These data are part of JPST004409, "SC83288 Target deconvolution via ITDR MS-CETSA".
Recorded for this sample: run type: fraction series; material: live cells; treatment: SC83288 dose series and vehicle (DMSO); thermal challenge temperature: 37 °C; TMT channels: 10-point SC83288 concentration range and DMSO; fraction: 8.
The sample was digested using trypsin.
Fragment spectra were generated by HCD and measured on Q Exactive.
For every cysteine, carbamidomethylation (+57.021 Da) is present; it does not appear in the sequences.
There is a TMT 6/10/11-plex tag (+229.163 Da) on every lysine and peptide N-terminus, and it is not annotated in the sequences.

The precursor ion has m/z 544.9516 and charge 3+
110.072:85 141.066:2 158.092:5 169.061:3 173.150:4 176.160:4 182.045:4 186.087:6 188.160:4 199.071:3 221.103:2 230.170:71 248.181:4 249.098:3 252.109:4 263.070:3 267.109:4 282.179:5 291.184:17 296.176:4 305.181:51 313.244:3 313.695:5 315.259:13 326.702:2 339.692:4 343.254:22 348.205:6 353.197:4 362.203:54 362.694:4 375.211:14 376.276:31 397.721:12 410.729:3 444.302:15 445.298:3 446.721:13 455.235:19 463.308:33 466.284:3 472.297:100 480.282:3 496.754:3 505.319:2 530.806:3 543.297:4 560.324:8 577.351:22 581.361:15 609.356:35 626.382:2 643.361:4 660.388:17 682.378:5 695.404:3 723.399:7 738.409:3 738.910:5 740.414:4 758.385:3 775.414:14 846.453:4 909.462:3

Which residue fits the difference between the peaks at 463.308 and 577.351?
The gap comes to 114.043. The residue that fits is asparagine (N), residue mass 114.043.

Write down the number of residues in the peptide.
Number of residues: 10.

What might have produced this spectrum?
IEHNADM[Oxidation]NSK [99%]

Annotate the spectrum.
- 376.276: y1
- 463.308: y2
- 577.351: y3
- 362.694: y4++
- 343.254: b1
- 472.297: b2
- 609.356: b3
- 305.181: b3++
- 723.399: b4
- 362.203: b4++
- 397.721: b5++
- 909.462: b6
- 455.235: b6++
- 445.298: y2-H2O
- 560.324: y3-NH3
- 660.388: y4-CH4SO
- 775.414: y5-CH4SO
- 846.453: y6-CH4SO
- 296.176: b3-H2O++
- 353.197: b4-H2O++
- 446.721: b6-NH3++
- 315.259: a1
- 444.302: a2
- 581.361: a3
- 695.404: a4
- 158.092: internal NA-CO
- 186.087: internal NA
- 249.098: internal EH-H2O
- 252.109: internal HN
- 263.070: internal DM[Oxidation]
- 267.109: internal EH
- 110.072: immonium H
- 230.170: cleaved tag

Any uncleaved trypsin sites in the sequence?
Zero.

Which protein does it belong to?
N-acetylgalactosaminide beta-1,3-galactosyltransferase (PF3D7_0310400, O77361), residues 950 to 959.

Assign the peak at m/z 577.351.
The ion observed at m/z 577.351 is y3. It represents the last 3 residues (NSK), charge 1+.

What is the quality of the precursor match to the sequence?
Expected m/z 544.9520; deviation -0.8 ppm.